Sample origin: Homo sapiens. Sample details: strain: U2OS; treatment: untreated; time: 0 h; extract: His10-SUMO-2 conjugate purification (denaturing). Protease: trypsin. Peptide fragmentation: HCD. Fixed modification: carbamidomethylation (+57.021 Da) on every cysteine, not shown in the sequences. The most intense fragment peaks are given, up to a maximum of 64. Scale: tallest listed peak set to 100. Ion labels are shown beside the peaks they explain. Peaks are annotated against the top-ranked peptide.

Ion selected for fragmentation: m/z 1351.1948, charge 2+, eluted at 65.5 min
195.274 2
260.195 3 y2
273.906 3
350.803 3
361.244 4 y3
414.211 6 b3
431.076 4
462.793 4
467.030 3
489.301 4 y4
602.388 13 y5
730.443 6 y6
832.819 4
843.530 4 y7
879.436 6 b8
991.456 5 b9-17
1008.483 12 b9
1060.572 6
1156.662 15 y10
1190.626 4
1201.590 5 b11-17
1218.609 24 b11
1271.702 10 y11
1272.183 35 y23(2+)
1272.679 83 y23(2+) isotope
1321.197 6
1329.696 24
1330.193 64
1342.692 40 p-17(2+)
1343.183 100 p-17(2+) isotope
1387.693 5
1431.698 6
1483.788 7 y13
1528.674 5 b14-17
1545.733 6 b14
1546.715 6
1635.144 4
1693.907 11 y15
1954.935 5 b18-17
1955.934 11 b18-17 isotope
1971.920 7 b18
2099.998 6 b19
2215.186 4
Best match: [Carbamyl]-DVRPAPAEEPLPDDNQAIQLQTLK (prob. 99%)
Elemental formula: C116H189N33O41; Precursor error: +1.2 ppm; Explained intensity: 74%; Cleavages seen: 13 of 23; Protein's organism: Homo sapiens; Residues whose order the peaks leave open: V2-R3, P4-E8, P10-L11, P12-D13, N15-A17, L23-K24